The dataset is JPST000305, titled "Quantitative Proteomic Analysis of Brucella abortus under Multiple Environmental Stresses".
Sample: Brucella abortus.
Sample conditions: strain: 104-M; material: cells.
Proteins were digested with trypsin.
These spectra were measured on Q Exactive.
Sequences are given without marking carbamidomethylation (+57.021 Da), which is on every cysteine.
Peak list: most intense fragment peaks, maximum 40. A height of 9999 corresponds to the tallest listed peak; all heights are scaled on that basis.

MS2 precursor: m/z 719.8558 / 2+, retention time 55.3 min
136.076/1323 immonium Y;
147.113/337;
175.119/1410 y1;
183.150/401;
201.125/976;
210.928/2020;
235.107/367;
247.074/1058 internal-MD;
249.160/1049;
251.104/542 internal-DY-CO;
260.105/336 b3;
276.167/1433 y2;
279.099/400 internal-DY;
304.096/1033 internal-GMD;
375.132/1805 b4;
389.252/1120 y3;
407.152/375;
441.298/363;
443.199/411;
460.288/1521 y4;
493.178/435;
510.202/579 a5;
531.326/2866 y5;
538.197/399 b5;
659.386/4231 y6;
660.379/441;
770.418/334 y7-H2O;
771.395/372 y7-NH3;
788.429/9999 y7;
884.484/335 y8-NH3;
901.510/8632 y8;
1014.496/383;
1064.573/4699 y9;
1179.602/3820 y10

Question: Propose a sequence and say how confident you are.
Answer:
  AGMDYLEQAALTR [secure]